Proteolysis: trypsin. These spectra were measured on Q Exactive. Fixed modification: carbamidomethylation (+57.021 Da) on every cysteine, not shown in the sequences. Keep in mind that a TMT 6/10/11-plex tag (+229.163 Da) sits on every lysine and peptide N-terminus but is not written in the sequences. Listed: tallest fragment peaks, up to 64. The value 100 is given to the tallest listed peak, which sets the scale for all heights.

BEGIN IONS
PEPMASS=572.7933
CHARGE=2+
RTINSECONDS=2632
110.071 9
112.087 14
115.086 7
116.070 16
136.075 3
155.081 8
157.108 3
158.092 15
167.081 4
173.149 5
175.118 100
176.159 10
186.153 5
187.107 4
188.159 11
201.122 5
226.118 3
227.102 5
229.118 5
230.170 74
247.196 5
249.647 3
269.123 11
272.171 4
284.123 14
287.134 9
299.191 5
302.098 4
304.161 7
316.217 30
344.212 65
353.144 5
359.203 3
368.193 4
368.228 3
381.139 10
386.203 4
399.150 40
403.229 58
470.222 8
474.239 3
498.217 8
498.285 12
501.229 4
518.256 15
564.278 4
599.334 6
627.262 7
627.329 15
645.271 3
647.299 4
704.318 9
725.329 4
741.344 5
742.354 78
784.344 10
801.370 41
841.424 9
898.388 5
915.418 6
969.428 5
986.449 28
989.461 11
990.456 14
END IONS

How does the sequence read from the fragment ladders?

Precursor at m/z 572.7933 and 2+, hence neutral mass 1143.572 Da.

y series, C-terminal residue first, counted from water plus a proton (19.018):
y1 175.118: +156.100 = R
y2 304.161: +129.043 = E
y3 403.229: +99.068 = V
y4 518.256: +115.027 = D
y5 647.299: +129.043 = E
y6 704.318: +57.019 = G
y7 801.370: +97.052 = P
Remaining mass between the last y ion and MH+: 343.21 = N with the terminal +229.16

The b series goes from the N-terminus, and its starting value is a proton (1.007):
b1 344.212: +343.205 = N with the terminal +229.16
b3 498.285: +154.073 = a gap consistent with G + P
b4 627.329: +129.044 = E
b5 742.354: +115.025 = D
b6 841.424: +99.070 = V
Last b ion to whole peptide (MH+, less water): 285.14 = a gap consistent with E + R, or V + W

Matched to NPGEDVER, 1143.572 Da calc.

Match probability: 99%
Peak assignments: 112.087 is imm. R-NH3; 155.081 is int(PG); 157.108 is y1-H2O; 158.092 is y1-NH3; 175.118 is y1; 201.122 is int(VE-CO); 229.118 is int(VE); 230.170 is cleaved tag; 284.123 is int(PGE); 287.134 is y2-NH3; 302.098 is int(GED); 304.161 is y2; 316.217 is a1; 344.212 is b1; 386.203 is y3-NH3; 399.150 is int(PGED); 403.229 is y3; 498.217 is int(PGEDV); 498.285 is b3; 501.229 is y4-NH3; 518.256 is y4; 564.278 is precursor-NH3²⁺; 599.334 is a4; 627.262 is int(PGEDVE); 627.329 is b4; 647.299 is y5; 704.318 is y6; 725.329 is b5-NH3; 742.354 is b5; 784.344 is y7-NH3; 801.370 is y7; 841.424 is b6